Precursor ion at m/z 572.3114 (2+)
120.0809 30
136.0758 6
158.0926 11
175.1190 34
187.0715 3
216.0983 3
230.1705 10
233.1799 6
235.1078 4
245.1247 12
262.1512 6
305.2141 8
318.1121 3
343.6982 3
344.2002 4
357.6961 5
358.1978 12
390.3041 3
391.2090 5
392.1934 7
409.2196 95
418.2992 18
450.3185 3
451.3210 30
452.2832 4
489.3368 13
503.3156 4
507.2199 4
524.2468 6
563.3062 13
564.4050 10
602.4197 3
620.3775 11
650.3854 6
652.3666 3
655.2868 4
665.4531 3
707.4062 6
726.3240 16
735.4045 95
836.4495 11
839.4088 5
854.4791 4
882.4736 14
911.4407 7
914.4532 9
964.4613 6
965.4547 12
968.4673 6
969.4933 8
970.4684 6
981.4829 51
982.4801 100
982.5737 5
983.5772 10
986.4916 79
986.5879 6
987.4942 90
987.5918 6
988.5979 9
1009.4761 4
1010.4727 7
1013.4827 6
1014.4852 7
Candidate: [TMTpro]-LAMDFSR - near certain
Modified residues: a TMTpro tag on the N-terminus; Elemental formula: C44[13C]7H83N11[15N]2O14S; Error: +0.3 ppm; Explained intensity: 42%; Cleavages seen: 6 of 6; Taxon: Mus musculus
Assignments:
- 409.2196: y3
- 735.4045: b4
- 175.1190: y1
- 120.0809: imm. F
- 418.2992: b1
- 726.3240: y6
- 882.4736: b5
- 489.3368: b2
- 563.3062: prec-H2O^2+
- 245.1247: y2-NH3
- 620.3775: b3
- 158.0926: y1-NH3
- 305.2141: whole tag
- 392.1934: y3-NH3
- 707.4062: a4
- 262.1512: y2
- 524.2468: y4
- 391.2090: y3-H2O
- 235.1078: FS internal
- 507.2199: y4-NH3
- 854.4791: a5
- 655.2868: y5
- 390.3041: a1
- 318.1121: AMD internal

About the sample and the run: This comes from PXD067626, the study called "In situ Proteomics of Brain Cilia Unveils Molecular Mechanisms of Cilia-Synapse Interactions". The sample comes from Mus musculus. The sample: extract: streptavidin-enriched biotinylated proteins; fraction: fraction 7. Protease used: trypsin. The peptide ions were fragmented by HCD.